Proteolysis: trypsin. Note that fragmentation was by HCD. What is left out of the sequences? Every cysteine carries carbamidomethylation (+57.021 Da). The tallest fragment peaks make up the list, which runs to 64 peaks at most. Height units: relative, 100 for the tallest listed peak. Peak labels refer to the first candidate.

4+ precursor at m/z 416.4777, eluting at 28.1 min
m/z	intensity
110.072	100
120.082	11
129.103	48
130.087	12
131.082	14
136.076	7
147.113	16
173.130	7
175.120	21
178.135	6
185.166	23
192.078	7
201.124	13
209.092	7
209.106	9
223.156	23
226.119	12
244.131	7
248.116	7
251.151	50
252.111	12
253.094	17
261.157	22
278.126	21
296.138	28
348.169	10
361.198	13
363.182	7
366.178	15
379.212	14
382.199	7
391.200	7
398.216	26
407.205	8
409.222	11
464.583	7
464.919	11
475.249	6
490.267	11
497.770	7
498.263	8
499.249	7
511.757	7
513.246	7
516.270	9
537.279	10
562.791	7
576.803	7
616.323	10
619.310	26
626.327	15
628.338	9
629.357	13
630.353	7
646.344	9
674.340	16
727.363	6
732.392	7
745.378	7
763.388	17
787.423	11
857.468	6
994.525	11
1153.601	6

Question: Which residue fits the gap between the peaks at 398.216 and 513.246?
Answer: The gap equals 115.030 and corresponds to aspartate (D), which has a residue mass of 115.027.

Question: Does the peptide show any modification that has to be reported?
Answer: The answer is no.

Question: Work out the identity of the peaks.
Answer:
147.113 y1 +K
261.157 y2 +N
131.082 y2++
398.216 y3 +H
513.246 y4 +D
626.327 y5 +L
763.388 y6 +H
382.199 y6++
464.583 y11+++
201.124 b2 +IS
409.222 b4 +AH
787.423 b7 +LQH
129.103 y1-H2O
130.087 y1-NH3
244.131 y2-NH3
745.378 y6-H2O
498.263 y8-H2O++
562.791 y9-NH3++
173.130 a2
278.126 internal SAH-H2O
296.138 internal SAH
366.178 internal HLD
379.212 internal HLQ
516.270 internal HLQH
110.072 Imm-H
464.919 y11+++ iso1

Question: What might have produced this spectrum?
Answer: ISAHLQHLHLDHNK 99%

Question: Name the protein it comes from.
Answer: Keratocan (KERA, O60938), residues 280 to 293.